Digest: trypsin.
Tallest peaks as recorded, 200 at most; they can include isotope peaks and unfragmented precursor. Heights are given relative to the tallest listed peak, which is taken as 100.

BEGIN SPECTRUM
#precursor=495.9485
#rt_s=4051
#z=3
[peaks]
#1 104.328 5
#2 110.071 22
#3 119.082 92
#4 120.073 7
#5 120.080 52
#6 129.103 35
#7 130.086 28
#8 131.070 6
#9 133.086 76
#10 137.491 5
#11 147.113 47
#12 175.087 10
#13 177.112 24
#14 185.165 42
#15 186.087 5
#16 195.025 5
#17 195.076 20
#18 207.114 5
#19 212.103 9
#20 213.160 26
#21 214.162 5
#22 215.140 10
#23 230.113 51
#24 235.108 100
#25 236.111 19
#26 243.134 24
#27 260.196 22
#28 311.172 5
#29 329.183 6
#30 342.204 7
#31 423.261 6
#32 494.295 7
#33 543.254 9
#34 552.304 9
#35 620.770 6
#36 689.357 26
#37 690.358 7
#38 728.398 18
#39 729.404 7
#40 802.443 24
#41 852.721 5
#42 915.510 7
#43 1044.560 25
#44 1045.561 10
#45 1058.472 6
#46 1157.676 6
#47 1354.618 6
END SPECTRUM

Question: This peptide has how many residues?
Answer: Residues: 12.

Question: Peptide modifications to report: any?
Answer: No, nothing to report.

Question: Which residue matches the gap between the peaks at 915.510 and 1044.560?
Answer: It works out to 129.050, which fits glutamate (E) (residue mass 129.043).

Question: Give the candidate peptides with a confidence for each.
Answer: TQVLEILHEYLK
Confidence: 0.99

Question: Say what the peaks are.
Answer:
mz,ion
110.071,immonium H
129.103,y1-H2O+
130.086,y1-NH3+
147.113,y1+
212.103,b2-H2O+
230.113,b2+
260.196,y2+
311.172,b3-H2O+
329.183,b3+
342.204,VLE internal
423.261,y3+
543.254,LHEY internal
552.304,y4+
689.357,y5+
690.358,y5+ isotope
802.443,y6+
915.510,y7+
1044.560,y8+
1045.561,y8+ isotope
1157.676,y9+

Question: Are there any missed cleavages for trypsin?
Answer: None were missed.